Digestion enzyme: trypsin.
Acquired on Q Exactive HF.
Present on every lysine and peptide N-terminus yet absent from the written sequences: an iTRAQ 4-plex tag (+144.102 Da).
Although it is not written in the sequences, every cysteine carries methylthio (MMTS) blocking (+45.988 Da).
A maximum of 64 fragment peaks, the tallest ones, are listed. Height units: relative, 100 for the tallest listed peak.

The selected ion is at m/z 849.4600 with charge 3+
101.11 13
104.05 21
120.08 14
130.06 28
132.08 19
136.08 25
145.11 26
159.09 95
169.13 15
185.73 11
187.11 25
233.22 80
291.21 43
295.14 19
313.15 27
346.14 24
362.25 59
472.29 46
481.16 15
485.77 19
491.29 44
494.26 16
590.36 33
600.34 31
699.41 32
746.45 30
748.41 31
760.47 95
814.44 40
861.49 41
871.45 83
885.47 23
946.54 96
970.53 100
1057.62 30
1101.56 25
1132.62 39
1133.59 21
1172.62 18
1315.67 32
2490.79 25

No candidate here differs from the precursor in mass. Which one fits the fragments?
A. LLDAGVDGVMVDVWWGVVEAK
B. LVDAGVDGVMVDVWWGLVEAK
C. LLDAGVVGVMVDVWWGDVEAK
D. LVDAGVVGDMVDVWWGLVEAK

(B)

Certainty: 0.99
Ions assigned:
- y1, 291.21
- y2, 362.25
- y3, 491.29
- y4, 590.36
- y6, 760.47
- y7, 946.54
- y8, 1132.62
- b3, 472.29
- b5, 600.34
- b6, 699.41
- b7, 814.44
- b8, 871.45
- b9, 970.53
- b10, 1101.56
- b12, 1315.67
- MVD internal, 346.14
- M immonium, 104.05
- W immonium, 159.09
- whole tag, 145.11